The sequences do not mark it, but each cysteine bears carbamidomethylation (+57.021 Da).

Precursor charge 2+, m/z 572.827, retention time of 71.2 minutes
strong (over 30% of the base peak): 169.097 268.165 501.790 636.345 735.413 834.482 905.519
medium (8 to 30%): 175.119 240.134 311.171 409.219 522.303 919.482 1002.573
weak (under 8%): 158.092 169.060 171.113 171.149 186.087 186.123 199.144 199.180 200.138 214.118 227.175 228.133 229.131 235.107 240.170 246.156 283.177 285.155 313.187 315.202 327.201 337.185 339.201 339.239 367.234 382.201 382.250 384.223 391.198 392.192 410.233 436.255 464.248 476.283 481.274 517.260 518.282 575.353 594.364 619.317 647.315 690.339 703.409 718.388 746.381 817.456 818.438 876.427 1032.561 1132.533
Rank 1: AAPAVVNIYAR
How sure: very strong
Modifications: none; Formula: C52H85N15O14; Calculated mass: 1143.6400 Da; Share of listed intensity explained: 87%; Bonds covered: 9 of 10; Protein match: Periplasmic serine protease, DO/DeqQ family (SPO0514, Q5LW29); Protein's organism: Ruegeria pomeroyi; Neutral mass: 1143.639 Da; Stretches of unproven order: none
Marked peaks: 169.097 = internal AP | 735.413 = y6 | 834.482 = y7 | 905.519 = y8 | 636.345 = y5 | 268.165 = internal PAV | 501.790 = y9²⁺ | 1002.573 = y9 | 409.219 = y3 | 175.119 = y1 | 240.134 = b3 | 522.303 = y4 | 311.171 = b4 | 367.234 = internal PAVV | 246.156 = y2 | 171.149 = internal VV-CO | 392.192 = y3-NH3 | 339.201 = internal APAV | 199.144 = internal VV | 214.118 = internal VN | 313.187 = internal VVN | 619.317 = y5-NH3 | 186.123 = internal VN-CO | 327.201 = internal VNI | 481.274 = internal PAVVN | 171.113 = internal AV | 228.133 = internal NI | 158.092 = y1-NH3 | 200.138 = internal NI-CO | 594.364 = internal PAVVNI | 283.177 = a4 | 391.198 = internal NIY | 229.131 = y2-NH3 | 384.223 = internal AVVN | 718.388 = y6-NH3 | 817.456 = y7-NH3 | 235.107 = internal YA
Probably co-isolated: ILTDQVSLTR (2+), giving 227.175 = b2 | 476.283 = y4 | 575.353 = y5 | 703.409 = y6 | 818.438 = y7 | 919.482 = y8 | 1032.561 = y9

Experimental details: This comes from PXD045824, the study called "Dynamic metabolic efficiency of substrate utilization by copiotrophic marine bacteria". Species listed for the study: Alteromonas macleodii and Ruegeria pomeroyi DSS-3. Sample details: strain: DSS-3; material: cells; medium: acetate. Proteins were proteolysed with trypsin. Instrument: Orbitrap Fusion.